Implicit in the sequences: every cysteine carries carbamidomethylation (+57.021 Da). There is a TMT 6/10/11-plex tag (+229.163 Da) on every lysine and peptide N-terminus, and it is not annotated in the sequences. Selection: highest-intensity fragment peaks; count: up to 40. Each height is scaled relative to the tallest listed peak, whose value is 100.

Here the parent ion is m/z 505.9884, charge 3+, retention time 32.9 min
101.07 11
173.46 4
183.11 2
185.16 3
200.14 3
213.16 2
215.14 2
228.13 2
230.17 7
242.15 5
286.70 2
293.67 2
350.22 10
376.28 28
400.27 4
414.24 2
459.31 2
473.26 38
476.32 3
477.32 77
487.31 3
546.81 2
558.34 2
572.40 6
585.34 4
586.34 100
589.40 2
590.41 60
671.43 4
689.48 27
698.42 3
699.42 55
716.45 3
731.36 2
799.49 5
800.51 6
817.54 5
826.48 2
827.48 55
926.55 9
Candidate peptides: {"GADLLQVLTK": 0.99}
Formula: C63[13C]8H124N14[15N]2O19 | Calculated monoisotopic mass: 1514.9438 Da | Mass error: -0.3 ppm | Bonds covered: 7 of 9 | Specificity: one end was not made by the enzyme
Ions assigned:
101.07 11 imm(Q)
173.46 4 none
183.11 2 none
185.16 3 internal VL-CO
200.14 3 internal QV-CO
213.16 2 internal VL
215.14 2 internal LT
228.13 2 internal QV
230.17 7 cleaved tag
242.15 5 internal LQ
286.70 2 y3-H2O(2+)
293.67 2 none
350.22 10 none
376.28 28 y1
400.27 4 y5-H2O(2+)
414.24 2 none
459.31 2 y2-H2O
473.26 38 b3
476.32 3 none
477.32 77 y2
487.31 3 none
546.81 2 none
558.34 2 a4
572.40 6 y3-H2O
585.34 4 none
586.34 100 b4
589.40 2 none
590.41 60 y3
671.43 4 a5
689.48 27 y4
698.42 3 none
699.42 55 b5
716.45 3 none
731.36 2 none
799.49 5 a6
800.51 6 y5-NH3
817.54 5 y5
826.48 2 none
827.48 55 b6
926.55 9 b7

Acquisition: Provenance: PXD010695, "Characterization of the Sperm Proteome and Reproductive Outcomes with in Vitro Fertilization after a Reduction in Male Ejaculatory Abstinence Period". Sample species: Homo sapiens. Experimental condition: material: sperm from semen; clinical group: normal. Protein cleavage by trypsin. Peptides were fragmented with HCD and the spectra were recorded on Orbitrap Fusion.